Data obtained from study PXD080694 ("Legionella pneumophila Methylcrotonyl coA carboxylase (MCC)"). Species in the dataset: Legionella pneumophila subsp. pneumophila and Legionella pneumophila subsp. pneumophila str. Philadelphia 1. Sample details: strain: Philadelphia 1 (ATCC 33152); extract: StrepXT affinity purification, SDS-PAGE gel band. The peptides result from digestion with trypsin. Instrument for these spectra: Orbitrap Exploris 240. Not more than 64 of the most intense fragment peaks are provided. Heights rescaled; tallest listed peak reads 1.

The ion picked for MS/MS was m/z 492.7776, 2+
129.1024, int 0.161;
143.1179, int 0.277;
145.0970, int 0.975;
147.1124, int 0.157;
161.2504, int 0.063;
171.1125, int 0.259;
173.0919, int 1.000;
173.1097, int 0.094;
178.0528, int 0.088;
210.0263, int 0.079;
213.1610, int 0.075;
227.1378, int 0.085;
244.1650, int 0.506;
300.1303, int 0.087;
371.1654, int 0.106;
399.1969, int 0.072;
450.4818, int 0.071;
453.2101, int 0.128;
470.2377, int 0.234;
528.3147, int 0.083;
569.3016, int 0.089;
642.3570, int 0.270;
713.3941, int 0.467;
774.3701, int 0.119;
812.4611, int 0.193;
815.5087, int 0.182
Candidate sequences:
#1 TAVANANVPK (99%)
Mods: none | Chemical formula: C42H73N13O14 | Bonds covered: 6 of 9 | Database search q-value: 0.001 | Protein match: Propionyl CoA carboxylase beta subunit (lpg1827, Q5ZUH1) | Species: Legionella pneumophila | Residues whose order the peaks leave open: T1-A2, A6-V8
Explained peaks: {"b2": 173.0919, "a2": 145.0970, "y2": 244.1650, "y7": 713.3941, "int. AV-CO": 143.1179, "y6": 642.3570, "int. AV": 171.1125, "y8": 812.4611, "y1-H2O": 129.1024, "y1": 147.1124, "int. ANAN": 371.1654, "int. NAN": 300.1303, "y2-NH3": 227.1378, "y5": 528.3147, "int. NANV": 399.1969}